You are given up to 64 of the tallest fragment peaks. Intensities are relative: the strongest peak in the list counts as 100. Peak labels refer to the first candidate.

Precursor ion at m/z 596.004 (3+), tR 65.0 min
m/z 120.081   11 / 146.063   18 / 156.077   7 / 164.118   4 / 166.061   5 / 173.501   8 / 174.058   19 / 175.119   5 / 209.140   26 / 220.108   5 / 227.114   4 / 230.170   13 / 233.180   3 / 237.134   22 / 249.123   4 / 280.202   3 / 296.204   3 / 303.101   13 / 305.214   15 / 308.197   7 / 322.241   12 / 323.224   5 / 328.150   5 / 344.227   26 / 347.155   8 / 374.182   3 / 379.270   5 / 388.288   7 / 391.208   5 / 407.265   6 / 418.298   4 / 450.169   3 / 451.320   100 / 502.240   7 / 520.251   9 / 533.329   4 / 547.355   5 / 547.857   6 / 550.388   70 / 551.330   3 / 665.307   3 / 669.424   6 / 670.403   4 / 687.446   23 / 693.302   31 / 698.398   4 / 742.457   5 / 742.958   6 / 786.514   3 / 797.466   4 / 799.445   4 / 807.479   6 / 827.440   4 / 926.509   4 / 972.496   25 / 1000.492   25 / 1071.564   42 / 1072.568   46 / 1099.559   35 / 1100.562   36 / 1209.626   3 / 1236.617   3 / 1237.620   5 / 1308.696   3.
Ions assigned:
451.320 y1
550.388 y2
687.446 y3
344.227 y3^2
786.514 y4
547.355 y7^2
742.457 y10^2
174.058 b1
303.101 b2
450.169 b3
693.302 b5
347.155 b5^2
1000.492 b8
1099.559 b9
1236.617 b10
146.063 a1
665.307 a5
972.496 a8
1071.564 a9
209.140 VH-CO internal
237.134 VH internal
308.197 PPL internal
391.208 FSR internal
407.265 PPLV internal
520.251 EFSR internal
120.081 imm. F
305.214 cleaved tag
547.857 y7^2 13C
742.958 y10^2 13C
1072.568 a9 13C
1100.562 b9 13C
1237.620 b10 13C
Possible sequences:
1. [Acetyl]-MEFSRPPLVHVK[TMTpro]: 99%
PTMs: acetylation on the N-terminus and a TMTpro tag on K12; Chemical formula: C76[13C]7H133N19[15N]2O20S; Theoretical neutral mass: 1784.9932 Da; Explained intensity: 80%; Bond coverage: 8 of 11; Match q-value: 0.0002; Source protein: Sulfotransferase 1A1 (Sult1a1, P17988); Location: 1-12; Taxon: Rattus norvegicus; Measured neutral mass: 1784.990 Da; Order taken from the database: S4-R5, P6-L8

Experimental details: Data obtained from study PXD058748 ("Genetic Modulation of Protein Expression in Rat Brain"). Derived from Rattus norvegicus. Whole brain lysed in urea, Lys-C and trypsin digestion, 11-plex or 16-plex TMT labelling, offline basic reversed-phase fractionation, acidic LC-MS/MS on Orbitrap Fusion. Experimental condition: material: whole brain. The peptides come from proteins digested with trypsin. Mass spectrometer Orbitrap Fusion, fragmentation HCD.